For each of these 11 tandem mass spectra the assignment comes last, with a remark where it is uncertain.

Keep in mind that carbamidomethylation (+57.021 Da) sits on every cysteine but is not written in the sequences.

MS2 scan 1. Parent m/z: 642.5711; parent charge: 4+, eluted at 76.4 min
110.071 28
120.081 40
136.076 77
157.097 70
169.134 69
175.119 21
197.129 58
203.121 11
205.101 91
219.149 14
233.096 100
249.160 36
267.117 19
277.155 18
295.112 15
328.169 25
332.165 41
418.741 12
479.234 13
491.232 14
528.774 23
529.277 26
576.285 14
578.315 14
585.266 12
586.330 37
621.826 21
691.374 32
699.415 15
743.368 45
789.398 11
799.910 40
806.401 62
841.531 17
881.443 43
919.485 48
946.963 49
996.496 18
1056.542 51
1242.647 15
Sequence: TMVFPVMYLNESVHIDKETASR
Chance of being right: 99%
PTMs: none
Calculated mass: 2566.2560 Da
Error: -0.3 ppm
Intensity explained: 85%
Protein: Lysosome membrane protein 2 (SCARB2, Q14108)
Observed mass: 2566.255 Da
Identified fragments:
110.071: immonium H
120.081: immonium F
136.076: immonium Y
169.134: int. PV-CO
175.119: y1
197.129: int. PV
205.101: a2
233.096: b2
249.160: int. YL-CO
267.117: int. MY-CO
277.155: int. YL
295.112: int. MY
328.169: int. PVM
332.165: b3
479.234: b4
491.232: int. PVMY
528.774: y9^2
529.277: y9^2+i
576.285: b5
578.315: y10^2
621.826: y11^2
691.374: y6
743.368: y13^2
799.910: y14^2
806.401: b7
881.443: b15^2
919.485: y8
946.963: y16^2
996.496: y17^2
1056.542: y9
1242.647: y11

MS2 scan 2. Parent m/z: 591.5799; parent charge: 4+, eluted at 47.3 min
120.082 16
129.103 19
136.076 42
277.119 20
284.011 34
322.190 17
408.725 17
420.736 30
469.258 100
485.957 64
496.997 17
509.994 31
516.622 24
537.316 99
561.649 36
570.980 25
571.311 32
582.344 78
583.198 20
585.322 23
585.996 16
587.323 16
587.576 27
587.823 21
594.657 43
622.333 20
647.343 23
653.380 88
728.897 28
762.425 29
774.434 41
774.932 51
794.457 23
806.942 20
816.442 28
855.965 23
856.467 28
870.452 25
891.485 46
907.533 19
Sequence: KKKDPNEPQKPVSAYALFFR
Chance of being right: 90%
PTMs: none
Calculated mass: 2362.2798 Da
Error: +4.5 ppm
Intensity explained: 64%
Observed mass: 2362.290 Da
Identified fragments:
120.082: immonium F
129.103: b2^2
136.076: immonium Y
322.190: y2
408.725: y6^2
420.736: b7^2
469.258: y3
516.622: b14^3
570.980: b15^3
571.311: b15^3+i
582.344: y4
587.323: p-NH3^4
587.576: p-NH3^4+i
587.823: p-NH3^4+2i
594.657: b16^3
653.380: y5
762.425: y13^2
774.434: b14^2
774.932: b14^2+i
816.442: y6
855.965: b15^2
856.467: b15^2+i
870.452: y7-NH3
891.485: b16^2

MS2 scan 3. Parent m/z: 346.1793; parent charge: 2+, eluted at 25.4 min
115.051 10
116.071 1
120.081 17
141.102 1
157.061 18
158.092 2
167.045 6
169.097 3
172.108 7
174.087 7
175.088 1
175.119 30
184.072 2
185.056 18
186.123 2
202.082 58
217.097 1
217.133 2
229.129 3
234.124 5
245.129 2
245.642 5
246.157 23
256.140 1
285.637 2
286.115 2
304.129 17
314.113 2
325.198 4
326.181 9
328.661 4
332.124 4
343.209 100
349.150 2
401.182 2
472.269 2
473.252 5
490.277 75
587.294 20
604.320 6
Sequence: SNFPAR
Chance of being right: 99%
PTMs: none
Calculated mass: 690.3449 Da
Error: -1.3 ppm
Intensity explained: 83%
Protein: 2-iminobutanoate/2-iminopropanoate deaminase (RIDA, P52758)
Observed mass: 690.344 Da
Identified fragments:
120.081: immonium F
141.102: int. PA-CO
158.092: y1-NH3
169.097: int. PA
174.087: a2
175.119: y1
184.072: b2-H2O
185.056: b2-NH3
202.082: b2
217.133: int. FP-CO
229.129: y2-NH3
245.129: int. FP
245.642: y4^2
246.157: y2
325.198: y3-H2O
326.181: y3-NH3
332.124: b3-NH3
343.209: y3
349.150: b3
472.269: y4-H2O
473.252: y4-NH3
490.277: y4
587.294: y5-NH3
604.320: y5

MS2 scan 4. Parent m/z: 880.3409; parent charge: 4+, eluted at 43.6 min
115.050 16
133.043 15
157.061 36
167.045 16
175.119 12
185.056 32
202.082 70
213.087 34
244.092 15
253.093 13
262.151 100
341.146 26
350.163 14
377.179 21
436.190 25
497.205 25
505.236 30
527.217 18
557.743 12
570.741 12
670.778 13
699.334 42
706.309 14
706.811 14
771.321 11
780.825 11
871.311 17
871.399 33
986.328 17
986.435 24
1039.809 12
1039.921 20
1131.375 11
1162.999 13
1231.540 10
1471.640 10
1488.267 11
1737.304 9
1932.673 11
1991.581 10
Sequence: SNPDQADVDHDFVGDACDSDQDQDGDGHQDSR as its M+1 isotope
Chance of being right: 60%
Could also be: something unlisted - 40%
Observed mass: 3517.334 Da (M+1 peak)
Identified fragments:
133.043: immonium C(cam)
175.119: y1
185.056: b2-NH3
202.082: b2
244.092: int. GDA
262.151: y2
341.146: int. PDQ
350.163: y6^2
377.179: y3
436.190: y8^2
505.236: y4

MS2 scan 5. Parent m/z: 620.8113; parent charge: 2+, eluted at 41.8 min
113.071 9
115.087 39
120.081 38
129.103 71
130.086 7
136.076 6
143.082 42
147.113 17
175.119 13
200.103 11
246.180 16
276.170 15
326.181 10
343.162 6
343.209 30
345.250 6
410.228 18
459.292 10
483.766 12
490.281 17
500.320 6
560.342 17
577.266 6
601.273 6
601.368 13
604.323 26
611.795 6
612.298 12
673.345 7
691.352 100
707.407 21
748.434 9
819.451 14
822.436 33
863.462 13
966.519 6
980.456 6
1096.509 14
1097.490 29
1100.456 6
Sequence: [Gln->pyro-Glu]-QYFKSNFPAR
Chance of being right: 99%
PTMs: cyclisation to pyroglutamate on the N-terminus
Calculated mass: 1239.6037 Da
Error: +3.5 ppm
Intensity explained: 44%
Protein: 2-iminobutanoate/2-iminopropanoate deaminase (RIDA, P52758)
Observed mass: 1239.608 Da
Identified fragments:
120.081: immonium F
136.076: immonium Y
175.119: y1
276.170: int. FK
326.181: y3-NH3
343.209: y3
410.228: y7^2
483.766: y8^2
490.281: y4
604.323: y5
611.795: p-H2O^2
612.298: p-NH3^2
673.345: y6-H2O
691.352: y6
819.451: y7
966.519: y8

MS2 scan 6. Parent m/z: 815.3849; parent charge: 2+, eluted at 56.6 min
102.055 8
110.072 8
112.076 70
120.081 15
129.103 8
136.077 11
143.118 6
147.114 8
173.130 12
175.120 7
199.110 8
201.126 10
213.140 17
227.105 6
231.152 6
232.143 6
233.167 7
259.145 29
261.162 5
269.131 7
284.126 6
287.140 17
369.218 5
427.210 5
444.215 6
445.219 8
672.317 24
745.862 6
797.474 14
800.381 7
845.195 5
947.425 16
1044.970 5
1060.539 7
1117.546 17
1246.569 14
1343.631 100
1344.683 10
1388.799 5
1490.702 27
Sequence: [Acetyl]-PFPEGLFYEFEGR
Chance of being right: 99%
PTMs: acetylation on the N-terminus
Calculated mass: 1628.7511 Da
Error: +2.5 ppm
Intensity explained: 73%
Protein: LIM and senescent cell antigen-like-containing domain protein 2 (LIMS2, Q7Z4I7)
Observed mass: 1628.755 Da
Identified fragments:
102.055: immonium E
112.076: a1
120.081: immonium F
136.077: immonium Y
175.120: y1
199.110: int. PE-CO
227.105: int. PE
232.143: y2
233.167: int. LF-CO
259.145: a2
261.162: int. LF
269.131: b2-H2O
284.126: int. PEG
287.140: b2
672.317: y11^2
745.862: y12^2
947.425: y7
1117.546: y9
1246.569: y10
1343.631: y11
1490.702: y12

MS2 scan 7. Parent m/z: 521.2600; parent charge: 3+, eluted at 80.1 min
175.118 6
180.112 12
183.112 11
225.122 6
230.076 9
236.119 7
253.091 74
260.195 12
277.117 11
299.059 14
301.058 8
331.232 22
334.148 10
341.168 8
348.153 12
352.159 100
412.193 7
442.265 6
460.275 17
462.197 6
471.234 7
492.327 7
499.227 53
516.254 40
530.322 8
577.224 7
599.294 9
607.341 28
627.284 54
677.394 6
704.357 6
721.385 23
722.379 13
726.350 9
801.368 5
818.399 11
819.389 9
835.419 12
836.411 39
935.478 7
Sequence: DHVFQVN[Deamidated]NFEALK
Chance of being right: 85%
Could also be: DHVFQVNN[Deamidated]FEALK - 15%
The site of the modification is ambiguous.
PTMs: deamidation on N7
Calculated mass: 1560.7573 Da
Error: +0.6 ppm
Intensity explained: 75%
Protein: Integrin alpha-M (ITGAM, P11215)
Observed mass: 1560.758 Da
Identified fragments (top candidate):
230.076: int. N[Deamidated]N
253.091: b2
260.195: y2
277.117: int. FE
331.232: y3
334.148: b3-H2O
348.153: int. FEA
352.159: b3
442.265: y4-H2O
460.275: y4
462.197: int. NFEA
471.234: a4
499.227: b4
599.294: a5
607.341: y5
627.284: b5
704.357: y6-NH3
721.385: y6
726.350: b6
818.399: y7-H2O
819.389: y7-NH3
836.411: y7
935.478: y8

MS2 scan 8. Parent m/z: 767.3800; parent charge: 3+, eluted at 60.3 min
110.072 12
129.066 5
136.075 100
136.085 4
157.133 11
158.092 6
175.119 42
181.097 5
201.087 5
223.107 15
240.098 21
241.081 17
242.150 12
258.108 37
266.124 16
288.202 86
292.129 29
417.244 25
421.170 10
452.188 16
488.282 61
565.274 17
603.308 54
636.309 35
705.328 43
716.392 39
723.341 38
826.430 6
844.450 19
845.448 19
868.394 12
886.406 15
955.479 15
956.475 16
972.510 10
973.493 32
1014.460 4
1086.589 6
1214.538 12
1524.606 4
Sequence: HQADIASYQEAIQQLDAELR as its M+1 isotope
Chance of being right: 80%
Could also be: HQADIASYQEAIQ[Deamidated]QLDAELR - 5%
The 1 Da shift has two readings: isotope or deamidation.
Protein: Neurofilament heavy polypeptide (NEFH, P12036)
Observed mass: 2299.118 Da (M+1 peak)
Identified fragments (top candidate):
110.072: immonium H
136.075: immonium Y
158.092: y1-NH3
175.119: y1
201.087: int. EA
240.098: int. QE-H2O
242.150: int. IQ
258.108: int. QE
266.124: b2
288.202: y2
292.129: int. YQ
417.244: y3
421.170: int. YQE
452.188: b4
488.282: y4
565.274: b5
603.308: y5
636.309: b6
705.328: b7-H2O
716.392: y6
723.341: b7
844.450: y7
845.448: y7+i
868.394: b8-H2O
886.406: b8
955.479: y8-NH3
956.475: y8-NH3+i
972.510: y8
1014.460: b9
1214.538: b11

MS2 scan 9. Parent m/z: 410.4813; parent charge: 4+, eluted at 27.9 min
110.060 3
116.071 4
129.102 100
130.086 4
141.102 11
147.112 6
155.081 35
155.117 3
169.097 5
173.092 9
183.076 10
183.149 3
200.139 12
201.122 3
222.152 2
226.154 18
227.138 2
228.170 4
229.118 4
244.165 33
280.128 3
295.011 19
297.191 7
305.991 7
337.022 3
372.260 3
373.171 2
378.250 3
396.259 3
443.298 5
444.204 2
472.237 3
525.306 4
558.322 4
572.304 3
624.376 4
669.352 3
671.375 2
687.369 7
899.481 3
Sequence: EAPAKVEVKEDAKPK
Chance of being right: 90%
PTMs: none
Calculated mass: 1637.8988 Da
Error: -1.7 ppm
Intensity explained: 62%
Protein: Neurofilament heavy polypeptide (NEFH, P12036)
Observed mass: 1637.896 Da
Identified fragments:
129.102: y1-H2O
130.086: y1-NH3
147.112: y1
173.092: a2
183.076: b2-H2O
222.152: y4^2
226.154: y2-H2O
227.138: y2-NH3
244.165: y2
280.128: b3-H2O
297.191: int. PAK
372.260: y3
373.171: int. KED
396.259: int. PAKV
443.298: y4
472.237: int. VKED
558.322: y5
669.352: y6-H2O
687.369: y6

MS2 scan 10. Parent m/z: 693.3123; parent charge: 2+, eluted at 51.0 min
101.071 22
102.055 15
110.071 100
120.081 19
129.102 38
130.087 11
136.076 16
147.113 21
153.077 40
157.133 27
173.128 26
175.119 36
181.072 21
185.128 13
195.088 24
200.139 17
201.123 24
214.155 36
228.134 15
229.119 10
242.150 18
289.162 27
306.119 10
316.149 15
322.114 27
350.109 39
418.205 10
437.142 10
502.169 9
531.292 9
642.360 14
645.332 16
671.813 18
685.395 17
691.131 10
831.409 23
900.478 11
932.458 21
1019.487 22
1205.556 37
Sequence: [Carbamyl]-HGESTWNLENR
Chance of being right: 99%
PTMs: carbamylation on the N-terminus
Calculated mass: 1384.6120 Da
Error: -1.4 ppm
Intensity explained: 46%
Protein: Probable phosphoglycerate mutase 4 (PGAM4, Q8N0Y7)
Observed mass: 1384.610 Da
Identified fragments:
102.055: immonium E
110.071: immonium H
153.077: a1
175.119: y1
181.072: b1
200.139: int. NL-CO
228.134: int. NL
289.162: y2
418.205: y3
531.292: y4
645.332: y5
831.409: y6
932.458: y7
1019.487: y8
1205.556: y10

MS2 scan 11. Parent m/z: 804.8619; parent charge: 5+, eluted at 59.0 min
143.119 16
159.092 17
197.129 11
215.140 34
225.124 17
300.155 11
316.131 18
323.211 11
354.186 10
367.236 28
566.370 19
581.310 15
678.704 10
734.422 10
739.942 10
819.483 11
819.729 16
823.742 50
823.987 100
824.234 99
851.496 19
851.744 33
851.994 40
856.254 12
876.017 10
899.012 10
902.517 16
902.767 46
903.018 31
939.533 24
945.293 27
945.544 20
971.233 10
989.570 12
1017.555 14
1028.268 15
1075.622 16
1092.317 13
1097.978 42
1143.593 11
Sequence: ELGIWEPLAVKLQTYKTAVETAVLLLRIDDIVSGHK as its M+1 isotope
Chance of being right: 60%
Could also be: something unlisted - 40%
Observed mass: 4019.273 Da (M+1 peak)
Identified fragments:
159.092: immonium W
215.140: a2
225.124: b2-H2O
300.155: b3
581.310: b5-H2O
739.942: y13^2
971.233: y26^3
989.570: y18^2
1075.622: y20^2
1097.978: y30^3

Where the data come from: The biological material was derived from Homo sapiens. The proteins were cleaved with trypsin. The technique used to fragment the peptides was HCD.